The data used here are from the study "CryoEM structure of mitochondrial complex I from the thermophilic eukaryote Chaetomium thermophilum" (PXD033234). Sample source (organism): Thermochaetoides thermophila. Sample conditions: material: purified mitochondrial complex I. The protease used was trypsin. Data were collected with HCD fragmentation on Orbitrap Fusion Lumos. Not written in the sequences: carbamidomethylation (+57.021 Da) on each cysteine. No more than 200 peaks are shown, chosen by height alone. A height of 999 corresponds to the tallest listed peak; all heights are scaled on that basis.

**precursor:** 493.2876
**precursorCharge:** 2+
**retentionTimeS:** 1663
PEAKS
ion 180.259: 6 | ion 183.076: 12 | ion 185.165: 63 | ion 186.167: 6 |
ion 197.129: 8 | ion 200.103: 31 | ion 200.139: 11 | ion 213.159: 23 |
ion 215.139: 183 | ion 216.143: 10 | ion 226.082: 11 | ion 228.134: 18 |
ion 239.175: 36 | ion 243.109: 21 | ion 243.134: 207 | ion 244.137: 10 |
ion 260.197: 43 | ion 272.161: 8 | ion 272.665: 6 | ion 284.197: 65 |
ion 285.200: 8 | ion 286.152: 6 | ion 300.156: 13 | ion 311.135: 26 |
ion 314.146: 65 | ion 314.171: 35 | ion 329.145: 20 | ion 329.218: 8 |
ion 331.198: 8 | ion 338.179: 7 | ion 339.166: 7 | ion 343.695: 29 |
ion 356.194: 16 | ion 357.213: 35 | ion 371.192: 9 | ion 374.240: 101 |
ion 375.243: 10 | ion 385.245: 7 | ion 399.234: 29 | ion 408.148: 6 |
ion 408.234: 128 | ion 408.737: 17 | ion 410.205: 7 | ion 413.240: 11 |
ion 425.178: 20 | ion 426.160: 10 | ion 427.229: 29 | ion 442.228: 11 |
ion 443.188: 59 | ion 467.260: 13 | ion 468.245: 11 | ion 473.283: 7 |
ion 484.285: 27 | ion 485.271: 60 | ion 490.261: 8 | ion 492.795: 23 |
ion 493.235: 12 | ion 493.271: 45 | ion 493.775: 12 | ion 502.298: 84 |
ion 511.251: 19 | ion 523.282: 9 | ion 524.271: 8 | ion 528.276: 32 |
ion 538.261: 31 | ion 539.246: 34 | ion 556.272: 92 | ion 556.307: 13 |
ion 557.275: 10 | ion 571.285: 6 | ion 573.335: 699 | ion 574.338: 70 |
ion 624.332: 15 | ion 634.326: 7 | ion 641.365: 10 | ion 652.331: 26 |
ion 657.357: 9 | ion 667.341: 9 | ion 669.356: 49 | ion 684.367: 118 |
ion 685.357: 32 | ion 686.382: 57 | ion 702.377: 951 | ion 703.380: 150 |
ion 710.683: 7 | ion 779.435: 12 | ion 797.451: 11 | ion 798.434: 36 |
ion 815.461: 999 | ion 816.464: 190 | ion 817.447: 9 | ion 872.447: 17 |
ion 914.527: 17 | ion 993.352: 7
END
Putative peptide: AVIEAQNIK (confident, 99%)
Modifications: none; Chemical formula: C43H76N12O14; Intensity explained: 85%; Backbone bonds with an ion: 7 of 8; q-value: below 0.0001; From protein: Putative GTP binding protein (CTHT_0061230, G0SF92); Protein positions: 196-204; Species: Chaetomium thermophilum; Measured neutral mass: 984.561 Da; Residues whose order the peaks leave open: I8-K9
Annotated peaks:
815.461 y7+
702.377 y6+
573.335 y5+
243.134 internal-IE
816.464 y7+ isotope
215.139 internal-IE-CO
703.380 y6+ isotope
408.234 y7++
684.367 y6-H2O+
374.240 y3+
502.298 y4+
574.338 y5+ isotope
284.197 b3+
314.146 internal-AQN
185.165 internal-VI-CO
485.271 y4-NH3+
443.188 internal-EAQN
260.197 y2+
798.434 y7-NH3+
357.213 y3-NH3+
314.171 internal-IEA
685.357 y6-NH3+
200.103 internal-AQ
427.229 internal-AQNI
399.234 y7-H2O++
484.285 y4-H2O+
311.135 internal-EAQ-H2O
213.159 internal-VI
243.109 internal-QN
329.145 internal-EAQ
228.134 internal-NI
408.737 y7++ isotope
914.527 y8+
356.194 internal-QNI
556.307 y5-NH3+
442.228 internal-IEAQ
413.240 b4+
797.451 y7-H2O+
200.139 internal-NI-CO
216.143 internal-IE-CO isotope
244.137 internal-IE isotope
375.243 y3+ isotope
285.200 b3+ isotope
385.245 a4+
186.167 internal-VI-CO isotope